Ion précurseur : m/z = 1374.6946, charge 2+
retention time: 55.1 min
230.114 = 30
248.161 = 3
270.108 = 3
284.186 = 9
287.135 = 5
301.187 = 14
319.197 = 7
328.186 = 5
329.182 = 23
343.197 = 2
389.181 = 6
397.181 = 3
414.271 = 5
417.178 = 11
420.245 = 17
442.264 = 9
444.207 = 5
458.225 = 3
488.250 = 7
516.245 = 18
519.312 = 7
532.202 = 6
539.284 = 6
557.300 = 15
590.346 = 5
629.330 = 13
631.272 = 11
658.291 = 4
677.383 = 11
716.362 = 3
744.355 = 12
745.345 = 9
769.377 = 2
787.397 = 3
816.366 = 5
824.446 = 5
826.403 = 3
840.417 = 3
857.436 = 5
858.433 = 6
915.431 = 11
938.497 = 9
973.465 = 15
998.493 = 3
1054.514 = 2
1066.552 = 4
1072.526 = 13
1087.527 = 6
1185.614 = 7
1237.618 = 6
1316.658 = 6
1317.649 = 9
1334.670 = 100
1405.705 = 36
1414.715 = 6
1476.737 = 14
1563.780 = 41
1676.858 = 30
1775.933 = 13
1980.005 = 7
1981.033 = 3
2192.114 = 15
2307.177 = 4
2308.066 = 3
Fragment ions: 248.161 y2 +TK; 319.197 y3 +A; 420.245 y4 +T; 519.312 y5 +V; 590.346 y6 +A; 677.383 y7 +S; 824.446 y8 +F; 938.497 y9 +N; 1066.552 y10 +Q; 1237.618 y12 +GN; 1334.670 y13 +P; 1405.705 y14 +A; 1476.737 y15 +A; 1563.780 y16 +S; 1676.858 y17 +I; 1775.933 y18 +V; 1980.005 y20 +GF; 2192.114 y22 +PD; 230.114 b3 +TGA; 329.182 b4 +V; 442.264 b5 +L; 557.300 b6 +D; 769.377 b8 +PD; 826.403 b9 +G; 973.465 b10 +F; 1072.526 b11 +V; 1185.614 b12 +I; 1414.715 b15 +SAA; 301.187 y3-H2O; 1316.658 y13-H2O; 1317.649 y13-NH3; 1087.527 y22-H2O^2+; 539.284 b6-H2O; 1054.514 b11-H2O; 414.271 a5; 270.108 internal-PDG; 328.186 internal-VLD; 343.197 internal-ISAA; 397.181 internal-PGNQ; 417.178 internal-PDGF; 516.245 internal-PDGFV; 629.330 internal-PDGFVI; 658.291 internal-PGNQNF
Sequence: TGAVLDPDGFVISAAPGNQNFSAVTATK (confident, 99%)
Mods: none
Formula: C121H190N32O41
Calculated mass: 2747.3766 Da
Precursor mass error: -0.7 ppm
Protein: Lipoprotein (MXAN_2183, Q1DAB7)
Location: 252-279
Residues the ladder does not order: T1-A3, P7-D8, G17-N18, T27-K28

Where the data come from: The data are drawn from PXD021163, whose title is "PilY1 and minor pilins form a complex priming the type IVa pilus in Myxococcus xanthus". Derived from Myxococcus xanthus DK 1622. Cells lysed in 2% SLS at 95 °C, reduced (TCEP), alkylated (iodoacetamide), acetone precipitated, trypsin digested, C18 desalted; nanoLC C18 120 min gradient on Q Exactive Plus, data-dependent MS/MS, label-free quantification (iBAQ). Conditions of this sample: strain: DK1622 derivative. The sample was digested using trypsin.